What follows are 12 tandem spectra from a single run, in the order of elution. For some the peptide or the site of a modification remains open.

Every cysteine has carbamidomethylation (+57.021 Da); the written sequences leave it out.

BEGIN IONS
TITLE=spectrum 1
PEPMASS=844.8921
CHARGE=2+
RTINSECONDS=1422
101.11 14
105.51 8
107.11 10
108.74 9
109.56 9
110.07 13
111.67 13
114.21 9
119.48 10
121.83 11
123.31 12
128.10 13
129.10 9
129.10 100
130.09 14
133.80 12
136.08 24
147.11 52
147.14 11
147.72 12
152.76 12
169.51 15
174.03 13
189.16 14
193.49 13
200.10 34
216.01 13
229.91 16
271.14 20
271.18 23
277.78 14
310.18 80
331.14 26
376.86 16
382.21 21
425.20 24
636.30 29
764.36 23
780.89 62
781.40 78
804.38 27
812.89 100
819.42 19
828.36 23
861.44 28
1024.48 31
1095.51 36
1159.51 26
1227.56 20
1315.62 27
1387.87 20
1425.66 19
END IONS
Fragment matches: 147.11: y1, 310.18: y2, 425.20: y3, 828.36: y6, 1159.51: y9, 271.18: b3, 861.44: b8, 129.10: y1-H2O, 130.09: y1-NH3, 636.30: y5-CH4SO, 764.36: y6-CH4SO, 1024.48: y8-CH4SO, 1095.51: y9-CH4SO, 382.21: b4-NH3, 1315.62: b12-CH4SO, 101.11: a1, 812.89: precursor-CH4SO^2, 271.14: int(AAQ), 331.14: int(AQM), 136.08: imm. Y
Shortlist:
* KAAQMAM[Oxidation]IQM[Oxidation]QDYK	highly likely, 85%
Chemical formula: C70H117N19O23S3
Precursor error: -2.1 ppm
Bonds covered: 6 of 13
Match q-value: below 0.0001
Observed mass: 1687.770 Da
Residues the ladder does not order: K1-A3, Q4-M5, A6-I8, Q9-Q11

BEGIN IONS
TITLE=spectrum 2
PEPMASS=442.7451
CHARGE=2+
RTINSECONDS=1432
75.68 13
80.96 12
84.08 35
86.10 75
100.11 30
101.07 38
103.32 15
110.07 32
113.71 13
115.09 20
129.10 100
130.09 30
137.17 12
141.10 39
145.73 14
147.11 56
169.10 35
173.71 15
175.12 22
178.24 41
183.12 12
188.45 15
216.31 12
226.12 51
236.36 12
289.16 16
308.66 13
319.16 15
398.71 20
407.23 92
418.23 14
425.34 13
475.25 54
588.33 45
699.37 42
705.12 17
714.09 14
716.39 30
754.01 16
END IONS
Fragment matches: 147.11: y1, 319.16: y3, 418.23: y4, 475.25: y5, 588.33: y6, 716.39: y7, 407.23: y8^2, 169.10: b2, 129.10: y1-H2O, 130.09: y1-NH3, 699.37: y7-NH3, 398.71: y8-NH3^2, 141.10: a2, 226.12: int(PQ), 84.08: imm. K-NH3, 86.10: imm. L/I, 101.07: imm. Q
Shortlist:
* APQLGVGDK	almost certain, 99%
Chemical formula: C38H65N11O13
Precursor error: -0.8 ppm
Bonds covered: 7 of 8
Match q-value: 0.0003
Observed mass: 883.476 Da
Residues the ladder does not order: G7-D8

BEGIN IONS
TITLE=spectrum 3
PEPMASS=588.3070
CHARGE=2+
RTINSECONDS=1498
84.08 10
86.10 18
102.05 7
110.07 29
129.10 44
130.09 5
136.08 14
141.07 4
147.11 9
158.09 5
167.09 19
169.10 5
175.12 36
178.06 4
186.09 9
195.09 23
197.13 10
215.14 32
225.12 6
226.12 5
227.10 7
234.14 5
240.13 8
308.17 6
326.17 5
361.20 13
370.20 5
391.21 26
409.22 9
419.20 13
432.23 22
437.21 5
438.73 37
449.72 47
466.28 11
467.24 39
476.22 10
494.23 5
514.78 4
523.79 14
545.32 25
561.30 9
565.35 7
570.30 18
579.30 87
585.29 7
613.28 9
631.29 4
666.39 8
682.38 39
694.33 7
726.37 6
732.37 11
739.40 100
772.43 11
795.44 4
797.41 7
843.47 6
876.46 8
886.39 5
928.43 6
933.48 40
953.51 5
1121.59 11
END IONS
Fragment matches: 175.12: y1, 361.20: y2, 432.23: y3, 545.32: y4, 682.38: y5, 739.40: y6, 370.20: y6^2, 876.46: y7, 438.73: y7^2, 933.48: y8, 467.24: y8^2, 523.79: y9^2, 437.21: b4, 494.23: b5, 631.29: b6, 158.09: y1-NH3, 225.12: b2-H2O, 419.20: b4-H2O, 476.22: b5-H2O, 613.28: b6-H2O, 726.37: b7-H2O, 797.41: b8-H2O, 102.05: a1, 215.14: a2, 409.22: a4, 579.30: precursor-H2O^2, 167.09: int(GH-CO), 195.09: int(GH), 308.17: int(IGH), 86.10: imm. L/I, 110.07: imm. H
Shortlist:
* EIGHGHLAWR	almost certain, 99%
Chemical formula: C53H78N18O13
Precursor error: -0.1 ppm
Bonds covered: 9 of 9
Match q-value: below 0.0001
From protein: Polyribonucleotide nucleotidyltransferase (pnp, A0A2G9IGZ6)
Location: 410-419
Observed mass: 1174.599 Da
Residues the ladder does not order: none

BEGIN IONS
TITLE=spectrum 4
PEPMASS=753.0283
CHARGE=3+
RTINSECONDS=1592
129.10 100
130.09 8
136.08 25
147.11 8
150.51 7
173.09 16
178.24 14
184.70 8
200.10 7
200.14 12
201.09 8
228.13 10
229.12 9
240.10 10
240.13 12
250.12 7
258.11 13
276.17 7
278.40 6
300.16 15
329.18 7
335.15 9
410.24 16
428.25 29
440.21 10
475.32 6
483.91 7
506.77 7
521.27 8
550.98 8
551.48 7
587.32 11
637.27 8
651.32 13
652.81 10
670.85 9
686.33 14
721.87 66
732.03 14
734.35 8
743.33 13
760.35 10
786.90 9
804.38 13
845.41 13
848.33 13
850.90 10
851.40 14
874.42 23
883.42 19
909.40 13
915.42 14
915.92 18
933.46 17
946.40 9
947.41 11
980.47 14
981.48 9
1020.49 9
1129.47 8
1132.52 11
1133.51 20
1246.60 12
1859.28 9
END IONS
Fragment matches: 147.11: y1, 651.32: y5, 909.40: y7, 850.90: y14^2, 915.42: y15^2, 201.09: b2, 329.18: b3, 428.25: b4, 129.10: y1-H2O, 130.09: y1-NH3, 587.32: y5-CH4SO, 845.41: y7-CH4SO, 1020.49: y8-NH3, 883.42: y15-CH4SO^2, 410.24: b4-H2O, 173.09: a2, 300.16: int(VEA), 136.08: imm. Y, 851.40: y14^2 M+1, 915.92: y15^2 M+1
Shortlist:
* AEKVEAYVDNTKEEPM[Oxidation]M[Oxidation]LK	highly likely, 90%
Chemical formula: C96H157N23O35S2
Precursor error: -1.0 ppm
Bonds covered: 7 of 18
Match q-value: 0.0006
Observed mass: 2256.063 Da
Residues the ladder does not order: A1-E2, A6-K12, P15-L18

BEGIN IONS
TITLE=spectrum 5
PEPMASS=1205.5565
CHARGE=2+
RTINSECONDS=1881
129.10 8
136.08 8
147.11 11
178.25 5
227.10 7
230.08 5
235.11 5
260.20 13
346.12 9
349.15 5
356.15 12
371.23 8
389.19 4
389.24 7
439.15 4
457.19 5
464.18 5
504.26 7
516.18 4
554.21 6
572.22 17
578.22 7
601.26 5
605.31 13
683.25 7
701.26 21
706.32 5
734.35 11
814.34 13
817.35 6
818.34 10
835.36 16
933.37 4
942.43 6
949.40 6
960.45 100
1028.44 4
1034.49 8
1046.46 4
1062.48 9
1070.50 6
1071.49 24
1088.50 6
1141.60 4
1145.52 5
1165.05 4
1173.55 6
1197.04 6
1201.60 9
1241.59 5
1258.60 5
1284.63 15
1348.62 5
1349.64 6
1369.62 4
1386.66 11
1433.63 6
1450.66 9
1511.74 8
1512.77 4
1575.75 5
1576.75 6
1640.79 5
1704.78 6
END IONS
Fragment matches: 147.11: y1, 260.20: y2, 389.24: y3, 504.26: y4, 605.31: y5, 734.35: y6, 960.45: y8, 1088.50: y9, 1201.60: y10, 1348.62: y11, 1575.75: y13, 1704.78: y14, 235.11: b2, 349.15: b3, 464.18: b4, 578.22: b5, 706.32: b6, 835.36: b7, 949.40: b8, 1062.48: b9, 1450.66: b12, 129.10: y1-H2O, 371.23: y3-H2O, 942.43: y8-H2O, 1070.50: y9-H2O, 1071.49: y9-NH3, 1284.63: y11-CH4SO, 1640.79: y14-CH4SO, 817.35: b7-H2O, 818.34: b7-NH3, 1145.52: b10-CH4SO, 1258.60: b11-CH4SO, 1386.66: b12-CH4SO, 1433.63: b12-NH3, 1034.49: a9, 1173.55: precursor-CH4SO^2, 1197.04: precursor-NH3^2, 227.10: int(PE), 230.08: int(ND), 346.12: int(ETD), 356.15: int(PEE), 389.19: int(M[Oxidation]LQ), 457.19: int(PEET), 572.22: int(PEETD), 701.26: int(PEETDE), 136.08: imm. Y, 1576.75: y13 M+1
Shortlist:
* YANDNKENIM[Oxidation]LQPEETDEIK	almost certain, 99%
Chemical formula: C101H160N26O40S
Precursor error: -0.9 ppm
Bonds covered: 17 of 19
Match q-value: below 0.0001
Observed mass: 2409.098 Da
Residues the ladder does not order: Y1-A2, P13-E14

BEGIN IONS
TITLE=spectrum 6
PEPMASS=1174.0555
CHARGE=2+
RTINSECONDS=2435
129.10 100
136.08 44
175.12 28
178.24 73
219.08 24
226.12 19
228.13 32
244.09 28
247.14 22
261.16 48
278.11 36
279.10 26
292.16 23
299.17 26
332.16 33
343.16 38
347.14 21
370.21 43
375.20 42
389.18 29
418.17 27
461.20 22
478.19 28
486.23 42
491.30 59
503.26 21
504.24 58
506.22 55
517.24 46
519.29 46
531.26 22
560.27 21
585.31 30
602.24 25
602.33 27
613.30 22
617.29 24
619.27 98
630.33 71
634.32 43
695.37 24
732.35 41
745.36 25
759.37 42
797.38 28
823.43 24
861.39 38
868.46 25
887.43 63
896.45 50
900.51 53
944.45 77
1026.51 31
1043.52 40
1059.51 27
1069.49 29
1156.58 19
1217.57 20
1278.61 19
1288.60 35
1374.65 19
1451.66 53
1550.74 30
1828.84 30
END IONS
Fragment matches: 261.16: y2, 375.20: y3, 504.24: y4, 619.27: y5, 732.35: y6, 861.39: y7, 1217.57: y10, 1288.60: y11, 1451.66: y12, 1550.74: y13, 1828.84: y15, 292.16: b2, 519.29: b4, 634.32: b5, 797.38: b6, 896.45: b7, 1059.51: b8, 129.10: y1-H2O, 486.23: y4-H2O, 602.24: y5-NH3, 389.18: b3-NH3, 617.29: b5-NH3, 491.30: a4, 868.46: a7, 343.16: int(NID), 478.19: int(YANE), 506.22: int(YNID), 136.08: imm. Y
Shortlist:
* KYNIDYVYANELEIDENNK	almost certain, 99%
Chemical formula: C104H155N25O37
Precursor error: -2.2 ppm
Bonds covered: 13 of 18
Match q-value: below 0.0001
Observed mass: 2346.096 Da
Residues the ladder does not order: K1-Y2, N3-I4, N10-L12, N18-K19

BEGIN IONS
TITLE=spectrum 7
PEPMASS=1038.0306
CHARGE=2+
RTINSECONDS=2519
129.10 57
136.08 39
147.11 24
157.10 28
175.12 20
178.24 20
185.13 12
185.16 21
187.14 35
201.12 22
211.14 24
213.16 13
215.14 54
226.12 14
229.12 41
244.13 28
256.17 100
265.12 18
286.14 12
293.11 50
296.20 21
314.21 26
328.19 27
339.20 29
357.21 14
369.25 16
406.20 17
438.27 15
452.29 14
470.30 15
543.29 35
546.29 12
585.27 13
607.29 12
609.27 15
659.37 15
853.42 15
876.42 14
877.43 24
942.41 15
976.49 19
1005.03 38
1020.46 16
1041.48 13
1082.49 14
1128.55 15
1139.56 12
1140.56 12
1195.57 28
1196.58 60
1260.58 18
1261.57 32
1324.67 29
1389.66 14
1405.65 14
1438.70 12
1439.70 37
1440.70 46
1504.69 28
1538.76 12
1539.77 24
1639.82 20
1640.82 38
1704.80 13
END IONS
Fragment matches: 147.11: y1, 853.42: y8, 1128.55: y11, 1405.65: y13, 215.14: b2, 314.21: b3, 129.10: y1-H2O, 296.20: b3-H2O, 187.14: a2, 136.08: imm. Y
Shortlist:
* TIVLDKNYGFAGGYNMALK	highly likely, 90%
Chemical formula: C95H147N23O27S
Precursor error: -4.4 ppm
Bonds covered: 6 of 18
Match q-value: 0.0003
Observed mass: 2074.047 Da
Residues the ladder does not order: T1-I2, L4-K6, N7-Y8, G9-A11, G12-L18

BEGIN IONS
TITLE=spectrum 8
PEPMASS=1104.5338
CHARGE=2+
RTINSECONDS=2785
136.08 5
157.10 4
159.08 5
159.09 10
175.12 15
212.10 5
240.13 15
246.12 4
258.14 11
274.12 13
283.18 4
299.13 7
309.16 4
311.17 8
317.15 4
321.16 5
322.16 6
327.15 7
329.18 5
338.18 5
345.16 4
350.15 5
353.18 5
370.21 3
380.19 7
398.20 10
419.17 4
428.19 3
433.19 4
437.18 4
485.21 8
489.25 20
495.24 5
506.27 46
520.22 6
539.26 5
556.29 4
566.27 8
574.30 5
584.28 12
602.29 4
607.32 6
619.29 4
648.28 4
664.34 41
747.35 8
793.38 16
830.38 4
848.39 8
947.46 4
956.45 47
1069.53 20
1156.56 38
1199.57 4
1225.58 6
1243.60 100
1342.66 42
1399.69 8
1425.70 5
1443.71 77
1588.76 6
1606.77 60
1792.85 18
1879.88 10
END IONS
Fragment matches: 175.12: y1, 338.18: y2, 506.27: y4, 607.32: y5, 664.34: y6, 793.38: y7, 956.45: y8, 1069.53: y9, 1156.56: y10, 1243.60: y11, 1342.66: y12, 1443.71: y13, 1606.77: y14, 1792.85: y15, 1879.88: y16, 157.10: b2, 258.14: b3, 329.18: b4, 602.29: b6, 321.16: y2-NH3, 489.25: y4-NH3, 1225.58: y11-H2O, 1425.70: y13-H2O, 1588.76: y14-H2O, 240.13: b3-H2O, 311.17: b4-H2O, 398.20: b5-H2O, 584.28: b6-H2O, 747.35: b7-H2O, 848.39: b8-H2O, 947.46: b9-H2O, 574.30: a6, 159.08: int(GT), 246.12: int(SW-CO), 274.12: int(SW), 317.15: int(GTAS), 322.16: int(WY-CO), 327.15: int(ASW-H2O), 345.16: int(ASW), 350.15: int(WY), 419.17: int(SWY-H2O), 437.18: int(SWY), 136.08: imm. Y, 159.09: imm. W
Shortlist:
* VGTASWYTVSSIYEGTPAYR	almost certain, 99%
Chemical formula: C101H146N24O32
Precursor error: -0.2 ppm
Bonds covered: 17 of 19
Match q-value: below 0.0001
Observed mass: 2207.053 Da
Residues the ladder does not order: V1-G2, P17-A18

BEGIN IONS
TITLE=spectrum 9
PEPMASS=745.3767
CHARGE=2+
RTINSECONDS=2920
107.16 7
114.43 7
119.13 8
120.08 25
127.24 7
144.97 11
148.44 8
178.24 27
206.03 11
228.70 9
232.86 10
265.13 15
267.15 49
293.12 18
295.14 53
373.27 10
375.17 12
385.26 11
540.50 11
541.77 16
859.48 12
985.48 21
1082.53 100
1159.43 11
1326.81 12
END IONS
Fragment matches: 985.48: y8, 1082.53: y9, 541.77: y9^2, 295.14: b2, 267.15: a2, 375.17: int(PYN), 120.08: imm. F
Shortlist:
* FFIPYNLAYGER	highly likely, 90%
Chemical formula: C73H100N16O18
Precursor error: -0.9 ppm
Bonds covered: 3 of 11
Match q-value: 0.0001
Observed mass: 1488.739 Da
Residues the ladder does not order: Y5-R12

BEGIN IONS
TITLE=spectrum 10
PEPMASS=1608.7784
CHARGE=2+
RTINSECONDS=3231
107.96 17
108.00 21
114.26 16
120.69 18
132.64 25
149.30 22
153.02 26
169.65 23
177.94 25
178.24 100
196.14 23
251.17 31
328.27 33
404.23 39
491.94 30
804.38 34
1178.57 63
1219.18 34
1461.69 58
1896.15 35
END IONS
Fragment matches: 404.23: y3, 804.38: y7, 1178.57: y10, 1461.69: y13
Shortlist:
* QLVSSSYSGTAVPPAFYPADFINEGVDQTR	about even, 60%
Observed mass: 3215.542 Da

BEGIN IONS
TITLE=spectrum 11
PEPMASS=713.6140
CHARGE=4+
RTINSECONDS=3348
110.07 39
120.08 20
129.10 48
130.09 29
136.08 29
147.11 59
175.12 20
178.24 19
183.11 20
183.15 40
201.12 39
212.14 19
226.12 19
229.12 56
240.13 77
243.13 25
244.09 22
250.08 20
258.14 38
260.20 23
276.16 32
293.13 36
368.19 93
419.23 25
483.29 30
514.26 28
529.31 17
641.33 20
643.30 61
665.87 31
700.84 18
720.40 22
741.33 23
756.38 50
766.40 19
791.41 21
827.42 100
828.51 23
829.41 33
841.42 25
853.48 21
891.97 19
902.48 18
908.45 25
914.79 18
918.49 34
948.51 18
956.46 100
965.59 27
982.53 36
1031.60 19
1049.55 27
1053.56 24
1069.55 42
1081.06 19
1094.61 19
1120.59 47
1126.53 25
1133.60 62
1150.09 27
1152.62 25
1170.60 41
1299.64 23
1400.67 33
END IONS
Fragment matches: 147.11: y1, 260.20: y2, 828.51: y7, 965.59: y8, 483.29: y8^2, 1094.61: y9, 791.41: y13^2, 766.40: y19^3, 841.42: y21^3, 229.12: b2, 1126.53: b19^2, 129.10: y1-H2O, 130.09: y1-NH3, 201.12: a2, 741.33: int(PQHSYQ), 110.07: imm. H, 136.08: imm. Y
Shortlist:
* IDTPQHSYQSLNEMLEHVENLLIK	highly likely, 90%
Chemical formula: C125H199N33O41S
Precursor error: +1.6 ppm
Bonds covered: 10 of 23
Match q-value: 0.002
Observed mass: 2850.427 Da
Residues the ladder does not order: I1-D2, P4-Q5, H6-L11, N12-L15, V18-E19, N20-L22

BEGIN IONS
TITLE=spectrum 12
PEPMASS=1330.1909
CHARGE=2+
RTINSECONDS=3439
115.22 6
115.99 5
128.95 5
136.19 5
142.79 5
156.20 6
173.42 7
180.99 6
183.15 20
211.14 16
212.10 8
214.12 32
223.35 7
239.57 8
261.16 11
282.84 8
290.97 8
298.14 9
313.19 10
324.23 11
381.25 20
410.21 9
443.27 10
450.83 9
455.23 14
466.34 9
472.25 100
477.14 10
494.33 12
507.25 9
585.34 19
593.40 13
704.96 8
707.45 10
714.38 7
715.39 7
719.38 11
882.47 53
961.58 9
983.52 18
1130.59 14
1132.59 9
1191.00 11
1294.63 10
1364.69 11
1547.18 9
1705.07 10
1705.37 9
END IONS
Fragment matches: 261.16: y2, 472.25: y4, 585.34: y5, 714.38: y6, 882.47: y8, 983.52: y9, 1130.59: y10, 1364.69: y12, 214.12: b2, 313.19: b3, 455.23: y4-NH3, 183.15: int(PI-CO), 211.14: int(PI), 212.10: int(PN), 298.14: int(PAE), 324.23: int(PIL), 381.25: int(PILG), 494.33: int(PILGL), 593.40: int(PILGLV)
Shortlist:
* VNVPILGLVENM[Oxidation]AYFTPAELPNNK	highly likely, 90%
Chemical formula: C121H191N29O36S
Precursor error: -2.1 ppm
Bonds covered: 10 of 23
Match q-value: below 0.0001
Observed mass: 2658.367 Da
Residues the ladder does not order: V1-N2, P4-M12, A13-Y14, P17-A18, P21-N22, N23-K24

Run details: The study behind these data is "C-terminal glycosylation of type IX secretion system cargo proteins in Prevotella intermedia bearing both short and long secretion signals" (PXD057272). organism=Prevotella intermedia ATCC 25611 = DSM 20706. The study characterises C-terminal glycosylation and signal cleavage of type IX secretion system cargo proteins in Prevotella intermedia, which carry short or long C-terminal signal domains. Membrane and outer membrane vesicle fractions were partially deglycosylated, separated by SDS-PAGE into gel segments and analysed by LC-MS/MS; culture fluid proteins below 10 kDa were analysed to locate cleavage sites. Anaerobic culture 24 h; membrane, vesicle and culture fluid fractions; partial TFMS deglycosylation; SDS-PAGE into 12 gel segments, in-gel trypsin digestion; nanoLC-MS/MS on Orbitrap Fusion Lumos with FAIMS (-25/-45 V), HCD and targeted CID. Peptides were produced with trypsin as the protease. Analysis was carried out on Orbitrap Fusion Lumos.